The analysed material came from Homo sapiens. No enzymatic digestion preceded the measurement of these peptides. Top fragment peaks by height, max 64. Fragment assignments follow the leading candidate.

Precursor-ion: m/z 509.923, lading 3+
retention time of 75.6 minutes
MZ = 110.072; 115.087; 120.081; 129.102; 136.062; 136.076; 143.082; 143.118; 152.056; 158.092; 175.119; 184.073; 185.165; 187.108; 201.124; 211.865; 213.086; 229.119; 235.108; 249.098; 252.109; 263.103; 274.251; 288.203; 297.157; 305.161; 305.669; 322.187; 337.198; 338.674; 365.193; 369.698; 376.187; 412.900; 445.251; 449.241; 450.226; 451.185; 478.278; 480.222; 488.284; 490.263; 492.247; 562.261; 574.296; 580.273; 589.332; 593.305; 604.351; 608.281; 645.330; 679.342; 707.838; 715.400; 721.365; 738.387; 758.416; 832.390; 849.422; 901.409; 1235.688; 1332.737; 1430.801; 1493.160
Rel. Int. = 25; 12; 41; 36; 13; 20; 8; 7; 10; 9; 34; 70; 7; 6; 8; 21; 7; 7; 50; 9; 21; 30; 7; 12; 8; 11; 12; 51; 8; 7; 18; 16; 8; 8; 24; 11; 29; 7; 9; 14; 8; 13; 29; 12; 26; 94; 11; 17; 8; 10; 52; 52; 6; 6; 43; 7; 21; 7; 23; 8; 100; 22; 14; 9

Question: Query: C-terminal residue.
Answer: R (arginine).

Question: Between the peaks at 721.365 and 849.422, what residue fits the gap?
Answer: The separation is 128.057, consistent with glutamine (Q) at residue mass 128.059.

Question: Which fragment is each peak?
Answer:
175.12 → y1
322.19 → y2
580.27 → y4
679.34 → y5
707.84 → y12(2+)
365.19 → b4
478.28 → b5
593.31 → b6
297.16 → b6(2+)
721.37 → b7
849.42 → b8
158.09 → y1-NH3
305.16 → y2-NH3
562.26 → y4-H2O
832.39 → b8-NH3
143.12 → a2
337.20 → a4
252.11 → internal GGH
110.07 → imm H
120.08 → imm F

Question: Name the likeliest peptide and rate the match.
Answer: LGGHLDQQVEEFR
P(correct): 0.99

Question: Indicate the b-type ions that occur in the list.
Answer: b4, b5, b6, b7 and b8.

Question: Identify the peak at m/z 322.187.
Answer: m/z 322.187 is identified as y2, representing the last 2 residues (FR), charge 1+.

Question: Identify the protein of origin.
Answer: Apolipoprotein A-IV (APOA4, P06727), residues 292 to 304.